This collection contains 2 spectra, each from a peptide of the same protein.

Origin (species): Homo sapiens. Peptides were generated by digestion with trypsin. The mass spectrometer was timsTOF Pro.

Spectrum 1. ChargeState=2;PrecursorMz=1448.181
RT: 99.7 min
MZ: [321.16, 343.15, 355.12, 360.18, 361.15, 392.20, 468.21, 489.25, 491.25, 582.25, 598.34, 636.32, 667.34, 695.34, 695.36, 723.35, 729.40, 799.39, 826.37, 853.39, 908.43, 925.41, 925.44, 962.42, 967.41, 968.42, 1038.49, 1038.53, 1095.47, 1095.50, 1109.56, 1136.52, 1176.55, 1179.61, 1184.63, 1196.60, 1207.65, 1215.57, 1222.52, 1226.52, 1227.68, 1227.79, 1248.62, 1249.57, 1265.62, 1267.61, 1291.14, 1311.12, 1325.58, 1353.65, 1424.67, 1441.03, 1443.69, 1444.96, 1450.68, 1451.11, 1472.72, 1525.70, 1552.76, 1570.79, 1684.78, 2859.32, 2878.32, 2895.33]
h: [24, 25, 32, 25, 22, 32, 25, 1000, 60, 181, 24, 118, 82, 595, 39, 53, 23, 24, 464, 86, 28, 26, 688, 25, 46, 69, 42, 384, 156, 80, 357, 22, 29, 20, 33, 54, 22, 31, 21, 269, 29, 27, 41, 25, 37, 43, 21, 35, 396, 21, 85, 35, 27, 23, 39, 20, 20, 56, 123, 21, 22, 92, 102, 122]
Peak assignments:
321.16: y2
392.20: y3
489.25: y4
636.32: y5
723.35: y6
967.41: y8
1095.47: y9
1226.52: y10
1325.58: y11
1424.67: y12
1525.70: y13
355.12: b3
468.21: b4
582.25: b5
695.34: b6
826.37: b7
925.44: b8
1038.53: b9
1109.56: b10
1196.60: b11
1570.79: b15
908.43: b8-17
1265.62: b12-18
1353.65: b13-17
1552.76: b15-18
667.34: a6
Hits:
- [-17.0265]-QQDLNIMVLASSSTVVMQDESFPAC[+71.0371]K, 0.99

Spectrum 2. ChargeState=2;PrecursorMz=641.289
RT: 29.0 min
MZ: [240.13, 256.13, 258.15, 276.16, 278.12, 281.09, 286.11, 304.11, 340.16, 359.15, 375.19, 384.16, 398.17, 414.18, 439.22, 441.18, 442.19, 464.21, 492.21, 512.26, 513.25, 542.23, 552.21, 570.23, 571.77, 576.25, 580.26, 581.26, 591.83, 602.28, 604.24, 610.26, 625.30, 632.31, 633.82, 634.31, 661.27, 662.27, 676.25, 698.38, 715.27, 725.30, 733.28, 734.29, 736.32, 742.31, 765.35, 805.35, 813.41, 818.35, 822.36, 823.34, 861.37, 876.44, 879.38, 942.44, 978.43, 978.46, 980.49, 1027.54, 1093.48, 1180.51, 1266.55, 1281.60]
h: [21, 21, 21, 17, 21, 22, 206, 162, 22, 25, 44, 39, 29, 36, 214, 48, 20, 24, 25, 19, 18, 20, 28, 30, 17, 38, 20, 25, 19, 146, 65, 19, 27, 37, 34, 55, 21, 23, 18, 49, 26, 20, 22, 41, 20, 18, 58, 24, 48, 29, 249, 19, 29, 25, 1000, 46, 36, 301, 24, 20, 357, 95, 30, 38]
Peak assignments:
276.16: y2
439.22: y3
602.28: y4
765.35: y5
822.36: y6
879.38: y7
978.46: y8
1093.48: y9
1180.51: y10
304.11: b3
258.15: y2-18
861.37: y7-18
286.11: b3-18
442.19: b5-18
662.27: b7-18
278.12: internal GGY
359.15: internal SDVG
441.18: internal GGYY
Hits:
- TSDVGGYYYEK, 0.99

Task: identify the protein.
Microtubule-associated protein 1B (MAP1B, P46821).